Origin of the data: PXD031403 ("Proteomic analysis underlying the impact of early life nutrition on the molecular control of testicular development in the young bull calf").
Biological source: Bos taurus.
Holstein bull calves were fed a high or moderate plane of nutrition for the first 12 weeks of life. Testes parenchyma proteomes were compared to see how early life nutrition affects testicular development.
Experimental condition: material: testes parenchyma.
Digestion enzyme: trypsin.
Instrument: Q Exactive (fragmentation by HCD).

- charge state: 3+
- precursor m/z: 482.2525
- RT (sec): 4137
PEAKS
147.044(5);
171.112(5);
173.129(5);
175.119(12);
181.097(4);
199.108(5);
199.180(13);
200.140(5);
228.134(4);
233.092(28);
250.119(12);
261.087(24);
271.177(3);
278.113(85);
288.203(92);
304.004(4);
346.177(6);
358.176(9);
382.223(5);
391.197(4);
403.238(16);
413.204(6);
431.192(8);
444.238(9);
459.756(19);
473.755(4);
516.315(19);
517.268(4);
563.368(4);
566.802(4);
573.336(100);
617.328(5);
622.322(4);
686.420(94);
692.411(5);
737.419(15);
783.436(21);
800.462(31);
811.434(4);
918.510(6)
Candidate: GGPTVDPEELFRK
Reliability: good
Mods: none
Formula: C64H101N17O21
Calculated monoisotopic mass: 1443.7358 Da
Precursor mass error: -0.1 ppm
Backbone bonds with an ion: 7 of 12
Source protein: DnaJ homolog subfamily A member 3, mitochondrial (DNAJA3, A0AAA9U0R9)
Protein's organism: Bos taurus
Measured neutral mass: 1443.736 Da
Order not fixed by the main ion series: P7-E8, L10-K13
Interpreted peaks: 459.756 -> y7++; 444.238 -> y11+++; 918.510 -> y7; 617.328 -> y10++; 692.411 -> y5; 563.368 -> y4; 517.268 -> y8++; 566.802 -> y9++
Apparently also in the isolation window: YNLGLDLR/2 at m/z 482.27, with 175.119 -> y1; 278.113 -> b2; 288.203 -> y2; 391.197 -> b3; 516.315 -> y4; 573.336 -> y5; 686.420 -> y6; 800.462 -> y7